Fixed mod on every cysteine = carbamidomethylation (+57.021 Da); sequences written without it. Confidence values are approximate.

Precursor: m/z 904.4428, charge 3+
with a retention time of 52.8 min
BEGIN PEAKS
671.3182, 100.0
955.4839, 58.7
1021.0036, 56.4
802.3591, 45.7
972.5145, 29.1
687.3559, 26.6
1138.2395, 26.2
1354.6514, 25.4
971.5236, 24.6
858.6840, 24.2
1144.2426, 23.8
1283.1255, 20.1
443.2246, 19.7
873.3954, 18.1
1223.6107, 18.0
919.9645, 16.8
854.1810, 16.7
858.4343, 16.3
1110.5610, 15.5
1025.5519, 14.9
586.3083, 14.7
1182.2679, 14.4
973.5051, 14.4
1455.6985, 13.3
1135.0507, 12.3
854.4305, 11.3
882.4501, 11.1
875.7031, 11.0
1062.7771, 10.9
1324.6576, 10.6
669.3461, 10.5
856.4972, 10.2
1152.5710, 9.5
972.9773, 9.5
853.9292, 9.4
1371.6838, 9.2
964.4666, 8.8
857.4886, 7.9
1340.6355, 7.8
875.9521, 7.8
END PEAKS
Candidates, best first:
  ETEIITPQISQMPVEAAAMPMPQAQ (90%)
Molecular formula: C116H191N29O39S3 | Calculated mass: 2710.3016 Da | Intensity explained: 38% | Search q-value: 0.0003 | Protein: Biotin carboxyl carrier protein of acetyl-CoA carboxylase (accB, A0A0H3JRK8) | Organism: Staphylococcus aureus | Precursor neutral mass: 2710.307 Da | Termini: one end was not made by the enzyme
Ions assigned:
BEGIN PEAKS
671.3182, 100.0 "y6"
955.4839, 58.7 "?"
1021.0036, 56.4 "?"
802.3591, 45.7 "y7"
972.5145, 29.1 "?"
687.3559, 26.6 "b6"
1138.2395, 26.2 "?"
1354.6514, 25.4 "b12-NH3"
971.5236, 24.6 "?"
858.6840, 24.2 "?"
1144.2426, 23.8 "?"
1283.1255, 20.1 "?"
443.2246, 19.7 "y4"
873.3954, 18.1 "y8"
1223.6107, 18.0 "b11-NH3"
919.9645, 16.8 "?"
854.1810, 16.7 "?"
858.4343, 16.3 "?"
1110.5610, 15.5 "?"
1025.5519, 14.9 "b9"
586.3083, 14.7 "b5"
1182.2679, 14.4 "?"
973.5051, 14.4 "?"
1455.6985, 13.3 "?"
1135.0507, 12.3 "?"
854.4305, 11.3 "?"
882.4501, 11.1 "?"
875.7031, 11.0 "?"
1062.7771, 10.9 "?"
1324.6576, 10.6 "?"
669.3461, 10.5 "b6-H2O"
856.4972, 10.2 "?"
1152.5710, 9.5 "?"
972.9773, 9.5 "?"
853.9292, 9.4 "?"
1371.6838, 9.2 "b12"
964.4666, 8.8 "?"
857.4886, 7.9 "?"
1340.6355, 7.8 "y13"
875.9521, 7.8 "?"
END PEAKS

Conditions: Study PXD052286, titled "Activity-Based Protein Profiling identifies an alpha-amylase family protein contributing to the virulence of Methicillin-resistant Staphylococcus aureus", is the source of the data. Sampled organism(s): Staphylococcus aureus. Conditions of this sample: strain: USA300 JE2; material: cells; medium: tryptic soy agar with 100 mM MgCl2; time: 24 h growth; extract: streptavidin enrichment of probe-labelled proteins. Digest: trypsin. Spectra were recorded on LTQ Orbitrap using CID fragmentation.